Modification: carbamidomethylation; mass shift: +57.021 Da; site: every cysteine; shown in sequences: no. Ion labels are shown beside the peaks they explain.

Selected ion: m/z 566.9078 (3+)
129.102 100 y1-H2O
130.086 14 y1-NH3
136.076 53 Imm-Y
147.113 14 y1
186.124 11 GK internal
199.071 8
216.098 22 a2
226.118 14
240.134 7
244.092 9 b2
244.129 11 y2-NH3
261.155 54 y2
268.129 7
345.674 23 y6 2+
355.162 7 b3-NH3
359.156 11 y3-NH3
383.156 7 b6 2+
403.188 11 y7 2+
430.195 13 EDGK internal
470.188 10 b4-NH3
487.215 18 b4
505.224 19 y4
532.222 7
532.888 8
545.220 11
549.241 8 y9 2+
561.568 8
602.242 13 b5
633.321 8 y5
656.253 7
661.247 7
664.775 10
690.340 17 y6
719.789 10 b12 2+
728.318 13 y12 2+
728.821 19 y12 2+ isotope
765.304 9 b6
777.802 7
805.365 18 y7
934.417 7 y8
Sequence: NEKDDYEDGKEDNK
Confidence: 0.99
Other contenders: nothing close
Modified residues: none
Elemental formula: C68H103N19O32
Theoretical neutral mass: 1697.7017 Da
Matched intensity: 84%
Cleavages seen: 10 of 13
From protein: Pre-mRNA-processing factor 39 isoform X1 (LOC113504863, A0A7E5WSK8)
Position in protein: 212-225
Taxon: Trichoplusia ni
Measured neutral mass: 1697.702 Da

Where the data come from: The biological material was derived from Trichoplusia ni. Sample conditions: strain: High Five cells; material: purified recombinant human UBR4/KCMF1/CALM1 complex with copurified insect proteins; extract: HisTrap affinity and size-exclusion purification. Enzymatic digestion was performed using trypsin. Fragment spectra were generated by HCD and measured on Orbitrap Exploris 480.